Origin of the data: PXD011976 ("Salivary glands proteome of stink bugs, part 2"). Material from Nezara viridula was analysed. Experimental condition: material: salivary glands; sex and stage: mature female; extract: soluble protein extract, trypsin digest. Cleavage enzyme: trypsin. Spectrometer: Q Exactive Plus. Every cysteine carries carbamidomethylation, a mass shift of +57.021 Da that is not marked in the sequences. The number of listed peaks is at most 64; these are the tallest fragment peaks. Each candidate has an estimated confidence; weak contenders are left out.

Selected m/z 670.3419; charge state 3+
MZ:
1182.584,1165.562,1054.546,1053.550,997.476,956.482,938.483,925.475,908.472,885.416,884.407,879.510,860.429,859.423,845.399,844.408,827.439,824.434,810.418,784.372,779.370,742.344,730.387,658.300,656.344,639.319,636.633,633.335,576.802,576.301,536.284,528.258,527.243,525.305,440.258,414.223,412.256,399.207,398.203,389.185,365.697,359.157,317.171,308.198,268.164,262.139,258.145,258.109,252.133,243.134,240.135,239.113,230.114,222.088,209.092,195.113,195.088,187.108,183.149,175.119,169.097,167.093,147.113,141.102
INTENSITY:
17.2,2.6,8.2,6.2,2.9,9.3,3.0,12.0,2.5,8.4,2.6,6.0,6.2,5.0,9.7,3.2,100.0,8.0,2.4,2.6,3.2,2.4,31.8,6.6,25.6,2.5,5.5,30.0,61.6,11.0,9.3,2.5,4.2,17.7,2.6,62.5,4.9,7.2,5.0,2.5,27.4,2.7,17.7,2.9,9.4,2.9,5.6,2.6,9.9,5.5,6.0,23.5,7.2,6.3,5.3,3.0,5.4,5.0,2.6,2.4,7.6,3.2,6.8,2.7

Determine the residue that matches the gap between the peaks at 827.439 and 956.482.
The observed gap, 129.043, agrees with the residue mass of glutamate (E), 129.043.

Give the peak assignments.
175.12 is y1+ | 536.28 is y4+ | 633.34 is y5+ | 317.17 is y5++ | 730.39 is y6+ | 365.70 is y6++ | 827.44 is y7+ | 414.22 is y7++ | 956.48 is y8+ | 258.15 is b2+ | 525.31 is b5+ | 656.34 is b6+ | 824.43 is b8+ | 925.48 is b9+ | 1053.55 is b10+ | 1182.58 is b11+ | 810.42 is y7-NH3+ | 938.48 is y8-H2O+ | 240.14 is b2-H2O+ | 169.10 is b3-H2O++ | 639.32 is b6-NH3+ | 1165.56 is b11-NH3+ | 195.11 is PP internal | 230.11 is TQ internal | 258.11 is QE internal | 268.16 is PAV internal | 359.16 is TQE internal | 398.20 is PATQ internal | 399.21 is PAVM internal | 527.24 is PATQE internal | 1054.55 is b10+ iso1

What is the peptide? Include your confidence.
1. KEPAVMPATQEPPPPYTR, 0.99

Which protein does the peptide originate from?
Secretory carrier-associated membrane protein (NEZAVI_LOCUS7151, A0A9P0MK65), residues 64 to 81.